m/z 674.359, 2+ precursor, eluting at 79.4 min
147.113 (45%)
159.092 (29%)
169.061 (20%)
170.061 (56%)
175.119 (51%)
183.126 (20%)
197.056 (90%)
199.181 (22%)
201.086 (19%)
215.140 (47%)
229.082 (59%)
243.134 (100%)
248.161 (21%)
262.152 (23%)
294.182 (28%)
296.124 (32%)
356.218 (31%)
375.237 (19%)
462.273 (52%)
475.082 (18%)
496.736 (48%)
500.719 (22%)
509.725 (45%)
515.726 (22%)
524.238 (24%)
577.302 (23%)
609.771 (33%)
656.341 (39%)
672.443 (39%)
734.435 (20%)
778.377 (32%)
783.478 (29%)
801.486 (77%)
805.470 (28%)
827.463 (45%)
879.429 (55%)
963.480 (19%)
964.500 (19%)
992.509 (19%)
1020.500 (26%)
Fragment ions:
| m/z | ion |
|---|---|
| 147.113 | y1 |
| 577.302 | y5 |
| 778.377 | y8 |
| 879.429 | y9 |
| 992.509 | y10 |
| 243.134 | b2 |
| 356.218 | b3 |
| 215.140 | a2 |
Match: LELLTGGSPTTMK
ID confidence: good
PTMs: none; Formula: C58H102N14O20S; Share of listed intensity explained: 24%; Source protein: CAP-Gly domain-containing protein (A0A8R1WJW1); Species: Bombyx mori

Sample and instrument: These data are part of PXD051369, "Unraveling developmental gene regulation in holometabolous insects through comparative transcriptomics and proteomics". This sample is of Bombyx mori origin. Sample conditions: material: whole animal; time: egg, freshly laid (white); stage: egg. Protein digestion was performed with trypsin. Mass spectrometer: Orbitrap Exploris 480. Fragmentation method: HCD.